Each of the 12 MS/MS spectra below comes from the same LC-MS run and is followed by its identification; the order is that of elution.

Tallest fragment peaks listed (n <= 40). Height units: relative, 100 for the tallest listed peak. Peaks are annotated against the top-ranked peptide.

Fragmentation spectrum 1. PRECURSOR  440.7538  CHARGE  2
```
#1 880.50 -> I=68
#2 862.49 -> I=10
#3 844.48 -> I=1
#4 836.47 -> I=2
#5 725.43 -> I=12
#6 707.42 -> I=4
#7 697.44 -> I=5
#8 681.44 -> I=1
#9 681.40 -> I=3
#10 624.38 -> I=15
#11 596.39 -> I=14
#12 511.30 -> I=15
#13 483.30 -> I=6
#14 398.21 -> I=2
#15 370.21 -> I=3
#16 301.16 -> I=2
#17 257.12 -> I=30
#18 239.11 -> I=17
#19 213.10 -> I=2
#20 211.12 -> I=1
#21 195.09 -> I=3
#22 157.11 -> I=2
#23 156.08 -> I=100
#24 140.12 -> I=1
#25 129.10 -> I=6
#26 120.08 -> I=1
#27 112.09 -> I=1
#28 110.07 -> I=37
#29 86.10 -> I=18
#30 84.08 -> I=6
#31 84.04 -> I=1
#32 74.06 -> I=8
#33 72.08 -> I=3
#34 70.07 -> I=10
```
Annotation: imm(P) 70.07 | imm(T) 74.06 | imm(L/I) 86.10 | imm(H) 110.07 | imm(R-NH3) 112.09 | y1 156.08 | y2-H2O 239.11 | y2 257.12 | b3 301.16 | y3 370.21 | b4 398.21 | a5 483.30 | b5 511.30 | a6 596.39 | b6 624.38 | a7 697.44 | b7-H2O 707.42 | b7 725.43 | prec 880.50
Best candidate: RSGPIITH (confidence 99%)
Bonds covered: 5 of 7

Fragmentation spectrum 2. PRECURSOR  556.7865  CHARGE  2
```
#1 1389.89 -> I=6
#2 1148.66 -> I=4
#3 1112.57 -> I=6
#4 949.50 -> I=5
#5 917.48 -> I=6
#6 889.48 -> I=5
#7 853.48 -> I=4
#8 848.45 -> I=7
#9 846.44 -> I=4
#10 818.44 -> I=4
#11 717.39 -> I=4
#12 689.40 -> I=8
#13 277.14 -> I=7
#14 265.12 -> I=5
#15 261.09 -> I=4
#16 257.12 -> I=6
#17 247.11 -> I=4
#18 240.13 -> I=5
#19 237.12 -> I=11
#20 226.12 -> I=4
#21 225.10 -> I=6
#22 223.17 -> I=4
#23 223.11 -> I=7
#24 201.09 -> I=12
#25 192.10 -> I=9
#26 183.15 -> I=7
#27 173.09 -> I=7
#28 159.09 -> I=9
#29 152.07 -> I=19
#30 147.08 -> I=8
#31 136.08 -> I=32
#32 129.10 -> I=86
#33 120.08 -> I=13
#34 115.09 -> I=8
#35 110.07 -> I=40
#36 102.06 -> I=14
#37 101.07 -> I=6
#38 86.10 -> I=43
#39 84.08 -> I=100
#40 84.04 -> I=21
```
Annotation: imm(E-H2O) 84.04 | imm(K-NH3) 84.08 | imm(L/I) 86.10 | imm(E) 102.06 | imm(Y) 136.08 | a2 237.12 | b2-H2O 247.11 | y2-H2O 261.09 | b2 265.12 | y7 848.45 | y8 949.50 | prec 1112.57
Best candidate: YTAEKLKEM (confidence 90%)
Bonds covered: 2 of 8

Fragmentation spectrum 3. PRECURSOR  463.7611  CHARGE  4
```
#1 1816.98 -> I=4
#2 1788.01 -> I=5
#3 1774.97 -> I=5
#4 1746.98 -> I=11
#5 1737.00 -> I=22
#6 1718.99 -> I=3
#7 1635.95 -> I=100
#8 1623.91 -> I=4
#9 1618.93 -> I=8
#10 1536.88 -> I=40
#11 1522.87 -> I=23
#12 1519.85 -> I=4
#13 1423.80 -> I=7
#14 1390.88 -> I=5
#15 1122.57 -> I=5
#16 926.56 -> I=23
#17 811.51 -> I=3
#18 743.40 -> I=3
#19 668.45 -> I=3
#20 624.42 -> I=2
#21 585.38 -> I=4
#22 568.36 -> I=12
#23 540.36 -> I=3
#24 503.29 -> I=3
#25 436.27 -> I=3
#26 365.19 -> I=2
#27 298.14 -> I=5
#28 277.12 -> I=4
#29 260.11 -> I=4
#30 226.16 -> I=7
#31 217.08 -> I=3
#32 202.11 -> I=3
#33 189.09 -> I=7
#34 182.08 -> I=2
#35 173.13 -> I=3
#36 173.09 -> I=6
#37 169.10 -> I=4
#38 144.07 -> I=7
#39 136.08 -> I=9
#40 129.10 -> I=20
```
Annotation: a2 189.09 | b2 217.08 | b3-H2O 298.14 | y4 503.29 | y12-NH3 1519.85 | y12 1536.88 | y13-NH3 1618.93 | y13 1635.95 | y14-H2O 1718.99 | y14 1737.00
Best candidate: DTVTIRTRKFMTNRL (confidence 90%)
Bonds covered: 4 of 14

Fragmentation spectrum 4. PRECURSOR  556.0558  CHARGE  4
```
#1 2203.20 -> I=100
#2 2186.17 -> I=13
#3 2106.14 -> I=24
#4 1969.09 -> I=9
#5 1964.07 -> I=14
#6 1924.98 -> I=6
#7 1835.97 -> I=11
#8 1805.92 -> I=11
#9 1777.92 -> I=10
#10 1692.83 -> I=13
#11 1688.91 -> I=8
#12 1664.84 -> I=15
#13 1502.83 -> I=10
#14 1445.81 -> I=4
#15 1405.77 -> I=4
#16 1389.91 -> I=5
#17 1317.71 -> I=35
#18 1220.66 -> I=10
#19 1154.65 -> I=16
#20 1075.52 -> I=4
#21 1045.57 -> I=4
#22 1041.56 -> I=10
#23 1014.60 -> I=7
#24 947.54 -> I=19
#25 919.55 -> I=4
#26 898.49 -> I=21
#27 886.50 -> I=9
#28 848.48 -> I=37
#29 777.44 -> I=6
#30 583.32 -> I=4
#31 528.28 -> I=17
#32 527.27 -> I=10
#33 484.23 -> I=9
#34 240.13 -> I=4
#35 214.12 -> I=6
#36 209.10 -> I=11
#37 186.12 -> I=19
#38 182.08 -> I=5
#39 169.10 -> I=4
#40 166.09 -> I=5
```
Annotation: b2-H2O 240.13 | b7-H2O 886.50 | b14-NH3^2 898.49 | y8 1041.56 | y9 1154.65 | y10 1317.71 | y11 1445.81 | y12 1502.83 | y13 1688.91 | y14 1835.97 | y15 1964.07 | b15 1969.09 | b16 2106.14
Best candidate: EKKFWGKYLYEIARRHP (confidence 99%)
Bonds covered: 10 of 16

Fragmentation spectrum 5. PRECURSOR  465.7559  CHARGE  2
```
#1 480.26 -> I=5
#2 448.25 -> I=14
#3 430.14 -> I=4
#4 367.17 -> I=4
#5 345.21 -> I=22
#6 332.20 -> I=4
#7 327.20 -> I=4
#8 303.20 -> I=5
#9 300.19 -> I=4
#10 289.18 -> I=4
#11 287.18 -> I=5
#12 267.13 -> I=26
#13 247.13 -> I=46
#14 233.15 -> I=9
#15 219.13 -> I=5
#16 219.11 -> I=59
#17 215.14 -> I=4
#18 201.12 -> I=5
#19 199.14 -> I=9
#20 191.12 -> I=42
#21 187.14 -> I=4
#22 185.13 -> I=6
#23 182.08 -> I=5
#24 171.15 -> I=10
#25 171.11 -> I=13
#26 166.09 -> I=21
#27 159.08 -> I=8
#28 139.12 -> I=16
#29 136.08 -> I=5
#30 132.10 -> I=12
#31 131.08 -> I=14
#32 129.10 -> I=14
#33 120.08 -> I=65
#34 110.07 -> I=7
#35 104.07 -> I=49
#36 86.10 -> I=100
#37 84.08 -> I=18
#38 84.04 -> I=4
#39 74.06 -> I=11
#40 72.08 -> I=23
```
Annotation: imm(T) 74.06 | imm(L/I) 86.10 | imm(H) 110.07 | imm(F) 120.08 | y1 132.10 | a2 191.12 | y2-H2O 215.14 | b2 219.11 | y2 233.15 | internal AGHT 367.17
Best candidate: FAAGHTLTL (confidence 90%)
Bonds covered: 3 of 8

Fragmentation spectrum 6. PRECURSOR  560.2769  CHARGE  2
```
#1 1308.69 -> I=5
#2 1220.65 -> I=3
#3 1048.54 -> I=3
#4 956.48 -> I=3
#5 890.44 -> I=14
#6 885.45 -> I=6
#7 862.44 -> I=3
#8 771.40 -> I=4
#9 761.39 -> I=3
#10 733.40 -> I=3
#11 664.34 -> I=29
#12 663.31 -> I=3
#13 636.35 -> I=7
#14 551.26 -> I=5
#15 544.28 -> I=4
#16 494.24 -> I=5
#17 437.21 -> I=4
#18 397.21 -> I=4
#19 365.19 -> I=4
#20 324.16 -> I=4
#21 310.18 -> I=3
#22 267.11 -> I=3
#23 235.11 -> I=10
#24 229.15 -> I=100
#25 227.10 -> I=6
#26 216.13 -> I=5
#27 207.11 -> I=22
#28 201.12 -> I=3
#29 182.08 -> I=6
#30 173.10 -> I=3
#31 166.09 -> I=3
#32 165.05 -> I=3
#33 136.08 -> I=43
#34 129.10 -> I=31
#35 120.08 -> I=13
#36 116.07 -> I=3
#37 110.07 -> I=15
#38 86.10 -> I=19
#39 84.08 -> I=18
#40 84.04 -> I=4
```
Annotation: imm(K-NH3) 84.08 | imm(L/I) 86.10 | imm(F) 120.08 | imm(Y) 136.08 | y1 182.08 | a2 207.11 | b2 235.11 | y2 310.18 | y3 397.21 | y4 544.28 | y7 771.40 | y8 885.45 | y9 956.48
Best candidate: YANGGLFSKY (confidence 99%)
Bonds covered: 7 of 9

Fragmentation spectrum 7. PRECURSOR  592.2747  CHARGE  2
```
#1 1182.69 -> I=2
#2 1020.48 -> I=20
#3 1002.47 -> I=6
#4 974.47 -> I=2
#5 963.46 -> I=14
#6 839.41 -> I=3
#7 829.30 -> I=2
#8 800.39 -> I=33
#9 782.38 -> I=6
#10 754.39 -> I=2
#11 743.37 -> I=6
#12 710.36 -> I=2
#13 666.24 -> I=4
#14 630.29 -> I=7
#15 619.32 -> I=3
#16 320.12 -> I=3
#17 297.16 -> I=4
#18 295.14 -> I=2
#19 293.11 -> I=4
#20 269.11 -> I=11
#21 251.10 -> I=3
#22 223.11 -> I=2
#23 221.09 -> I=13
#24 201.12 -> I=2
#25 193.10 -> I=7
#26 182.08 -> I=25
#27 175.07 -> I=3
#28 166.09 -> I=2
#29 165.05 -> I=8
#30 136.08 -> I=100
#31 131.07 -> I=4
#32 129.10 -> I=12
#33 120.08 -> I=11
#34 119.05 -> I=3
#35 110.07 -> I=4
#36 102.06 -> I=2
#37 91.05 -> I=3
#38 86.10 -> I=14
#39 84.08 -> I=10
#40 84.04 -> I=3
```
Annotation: imm(E-H2O) 84.04 | imm(L/I) 86.10 | imm(E) 102.06 | imm(Y) 136.08 | y1 182.08 | a2 193.10 | b2 221.09 | y2-H2O 293.11 | y4 630.29 | b6 710.36 | y5 743.37 | y6-H2O 782.38 | y6 800.39 | y7 963.46 | a8 974.47 | b8 1002.47 | y8 1020.48
Best candidate: YGYGIRYEY (confidence 99%)
Bonds covered: 7 of 8

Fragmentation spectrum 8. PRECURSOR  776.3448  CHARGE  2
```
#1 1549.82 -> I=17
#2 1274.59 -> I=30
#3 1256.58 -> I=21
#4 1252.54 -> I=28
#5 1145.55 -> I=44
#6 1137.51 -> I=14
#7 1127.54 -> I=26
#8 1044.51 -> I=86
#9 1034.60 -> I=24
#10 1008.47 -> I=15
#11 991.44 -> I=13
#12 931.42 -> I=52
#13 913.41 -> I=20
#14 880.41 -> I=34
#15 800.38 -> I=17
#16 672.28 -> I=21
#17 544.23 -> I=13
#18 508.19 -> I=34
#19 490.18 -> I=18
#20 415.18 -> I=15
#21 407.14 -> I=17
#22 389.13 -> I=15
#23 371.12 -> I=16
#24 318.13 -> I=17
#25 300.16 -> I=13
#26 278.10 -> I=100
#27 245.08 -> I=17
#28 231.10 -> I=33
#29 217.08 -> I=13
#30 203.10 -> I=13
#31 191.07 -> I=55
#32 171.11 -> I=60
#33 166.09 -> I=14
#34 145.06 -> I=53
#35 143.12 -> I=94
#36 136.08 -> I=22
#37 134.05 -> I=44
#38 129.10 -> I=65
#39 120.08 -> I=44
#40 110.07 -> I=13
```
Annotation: y1 134.05 | a2 143.12 | internal SG 145.06 | b2 171.11 | y2 191.07 | internal TE-CO 203.10 | internal ES 217.08 | internal TE 231.10 | internal ED 245.08 | y3 278.10 | b3 300.16 | internal TES 318.13 | y4-H2O 389.13 | y4 407.14 | b4 415.18 | y5-H2O 490.18 | y5 508.19 | b5 544.23 | b6 672.28 | b7 800.38 | y8 880.41 | b8-H2O 913.41 | b8 931.42 | y9-NH3 991.44 | y9 1008.47 | b9 1044.51 | b10-H2O 1127.54 | y10 1137.51 | b10 1145.55 | y11 1252.54 | b11-H2O 1256.58 | b11 1274.59
Best candidate: GLEDEQKMLTESGD (confidence 99%)
Bonds covered: 12 of 13

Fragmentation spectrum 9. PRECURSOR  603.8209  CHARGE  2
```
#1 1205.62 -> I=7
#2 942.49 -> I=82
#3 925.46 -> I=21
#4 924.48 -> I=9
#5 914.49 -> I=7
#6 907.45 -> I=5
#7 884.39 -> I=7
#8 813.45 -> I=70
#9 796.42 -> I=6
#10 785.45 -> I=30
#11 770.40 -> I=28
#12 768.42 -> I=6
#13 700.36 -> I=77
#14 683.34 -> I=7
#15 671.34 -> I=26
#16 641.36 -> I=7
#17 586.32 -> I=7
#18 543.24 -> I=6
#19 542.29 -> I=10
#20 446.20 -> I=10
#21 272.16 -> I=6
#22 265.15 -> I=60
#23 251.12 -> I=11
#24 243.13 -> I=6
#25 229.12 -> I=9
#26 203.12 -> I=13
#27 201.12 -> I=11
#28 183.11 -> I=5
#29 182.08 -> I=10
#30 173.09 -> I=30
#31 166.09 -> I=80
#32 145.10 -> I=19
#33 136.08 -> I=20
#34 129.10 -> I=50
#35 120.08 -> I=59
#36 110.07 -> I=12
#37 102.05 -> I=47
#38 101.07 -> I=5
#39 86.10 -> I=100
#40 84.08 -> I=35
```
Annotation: imm(K-NH3) 84.08 | imm(L/I) 86.10 | imm(E) 102.05 | imm(F) 120.08 | a2 145.10 | y1 166.09 | b2 173.09 | internal EV-CO 201.12 | internal EV 229.12 | internal IE 243.13 | y2 265.15 | b3 272.16 | b6 586.32 | b7-NH3 683.34 | b7 700.36 | a8 785.45 | b8-NH3 796.42 | b8 813.45 | a9 914.49 | b9-H2O 924.48 | b9-NH3 925.46 | b9 942.49
Best candidate: TAVKADNIEVF (confidence 99%)
Bonds covered: 7 of 10

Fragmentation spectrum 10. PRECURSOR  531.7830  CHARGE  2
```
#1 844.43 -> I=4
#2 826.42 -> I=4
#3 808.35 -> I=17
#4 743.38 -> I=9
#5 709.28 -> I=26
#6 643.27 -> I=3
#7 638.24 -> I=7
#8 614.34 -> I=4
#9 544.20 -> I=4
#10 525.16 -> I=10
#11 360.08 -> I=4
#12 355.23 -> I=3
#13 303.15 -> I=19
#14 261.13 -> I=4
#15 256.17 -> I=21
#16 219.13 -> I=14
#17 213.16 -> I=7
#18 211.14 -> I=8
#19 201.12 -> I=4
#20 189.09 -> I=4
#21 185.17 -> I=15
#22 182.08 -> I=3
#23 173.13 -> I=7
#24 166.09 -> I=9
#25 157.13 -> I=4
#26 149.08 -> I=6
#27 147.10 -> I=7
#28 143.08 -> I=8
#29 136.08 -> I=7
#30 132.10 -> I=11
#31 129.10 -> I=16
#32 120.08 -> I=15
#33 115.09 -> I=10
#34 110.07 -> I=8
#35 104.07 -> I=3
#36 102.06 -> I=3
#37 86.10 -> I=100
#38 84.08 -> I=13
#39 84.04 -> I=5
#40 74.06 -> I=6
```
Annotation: imm(T) 74.06 | imm(E-H2O) 84.04 | imm(L/I) 86.10 | imm(E) 102.06 | y1 132.10 | y2-H2O 201.12 | y2 219.13 | b5 614.34 | b6 743.38 | b7-H2O 826.42 | b7 844.43
Best candidate: SARLWETSI (confidence 99%)
Bonds covered: 4 of 8

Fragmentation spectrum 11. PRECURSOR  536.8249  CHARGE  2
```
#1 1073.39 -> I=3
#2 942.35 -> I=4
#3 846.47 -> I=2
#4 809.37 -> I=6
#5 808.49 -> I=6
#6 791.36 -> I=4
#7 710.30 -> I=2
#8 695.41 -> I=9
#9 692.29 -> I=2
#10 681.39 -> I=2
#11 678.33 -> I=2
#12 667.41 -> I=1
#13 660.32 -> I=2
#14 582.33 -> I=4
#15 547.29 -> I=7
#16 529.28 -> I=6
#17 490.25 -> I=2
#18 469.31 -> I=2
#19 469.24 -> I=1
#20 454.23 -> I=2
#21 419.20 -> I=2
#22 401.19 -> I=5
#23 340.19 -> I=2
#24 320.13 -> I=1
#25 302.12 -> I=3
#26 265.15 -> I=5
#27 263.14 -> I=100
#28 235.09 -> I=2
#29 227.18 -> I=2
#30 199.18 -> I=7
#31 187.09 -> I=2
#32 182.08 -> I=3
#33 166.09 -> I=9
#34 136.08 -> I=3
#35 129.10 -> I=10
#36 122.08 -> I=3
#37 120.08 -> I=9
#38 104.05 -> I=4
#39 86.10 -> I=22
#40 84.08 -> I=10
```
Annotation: imm(K-NH3) 84.08 | imm(L/I) 86.10 | imm(F) 120.08 | y1 166.09 | a2 199.18 | b2 227.18 | y2 265.15 | internal PEI 340.19 | internal NPEI 454.23 | internal KNPE 469.24 | b4 469.31 | a6 667.41 | b6 695.41 | b7 808.49 | y7 846.47
Best candidate: IIKNPEIVF (confidence 99%)
Bonds covered: 5 of 8

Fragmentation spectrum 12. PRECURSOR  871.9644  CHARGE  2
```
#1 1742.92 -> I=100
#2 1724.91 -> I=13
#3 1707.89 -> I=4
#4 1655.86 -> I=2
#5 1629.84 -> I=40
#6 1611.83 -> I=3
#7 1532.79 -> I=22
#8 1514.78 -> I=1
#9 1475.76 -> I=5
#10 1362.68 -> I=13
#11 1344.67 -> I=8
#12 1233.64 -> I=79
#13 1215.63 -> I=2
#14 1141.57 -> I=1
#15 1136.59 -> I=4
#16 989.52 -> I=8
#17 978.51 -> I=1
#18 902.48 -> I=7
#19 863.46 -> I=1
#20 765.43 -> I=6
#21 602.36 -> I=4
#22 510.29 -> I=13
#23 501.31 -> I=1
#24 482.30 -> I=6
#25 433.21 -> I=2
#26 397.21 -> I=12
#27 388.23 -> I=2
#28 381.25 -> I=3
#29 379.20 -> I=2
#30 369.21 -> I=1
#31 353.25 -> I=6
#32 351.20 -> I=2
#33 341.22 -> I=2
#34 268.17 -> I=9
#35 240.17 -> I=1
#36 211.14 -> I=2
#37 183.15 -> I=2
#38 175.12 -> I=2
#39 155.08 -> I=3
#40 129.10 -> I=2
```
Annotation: internal PG 155.08 | y1 175.12 | a2 183.15 | b2 211.14 | a3 240.17 | b3 268.17 | a4 353.25 | b4 381.25 | y3 388.23 | internal PGLE 397.21 | a5 482.30 | y4 501.31 | b5 510.29 | y5 602.36 | y6 765.43 | y7 902.48 | b9 978.51 | y8 989.52 | y9 1136.59 | b10 1141.57 | y10-H2O 1215.63 | y10 1233.64 | y11-H2O 1344.67 | y11 1362.68 | y12 1475.76 | y13-H2O 1514.78 | y13 1532.79 | y14-H2O 1611.83 | y14 1629.84 | prec 1742.92
Best candidate: LPGLEPFSHYTLNVR (confidence 99%)
Bonds covered: 13 of 14

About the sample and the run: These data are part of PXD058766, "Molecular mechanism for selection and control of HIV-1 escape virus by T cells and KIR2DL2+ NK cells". Species listed for the study: Homo sapiens and Human immunodeficiency virus 1. The study examines how HLA-C*12:02-restricted CD8+ T cells select an HIV-1 Pol escape mutant (PolV472A) and how KIR2DL2+ NK cells recognise cells infected with it. HLA class I immunopeptidomes were profiled from CD4.221-C*12:02 cells infected with wild-type NL4-3 or the PolV472A mutant virus, each sample split into odd and even HPLC fraction pools. The sample: strain: CD4.221-C*12:02; material: B lymphoblastoid cells; treatment: HIV-1 NL4-3 PolV472A infection; genotype: virus Pol V472A mutant; time: 3 days post infection; extract: HLA class I peptides (W6/32 immunoprecipitation); fraction: even fraction pool. Protease treatment was omitted before the peptides were measured. The peptides were measured on Q Exactive HF.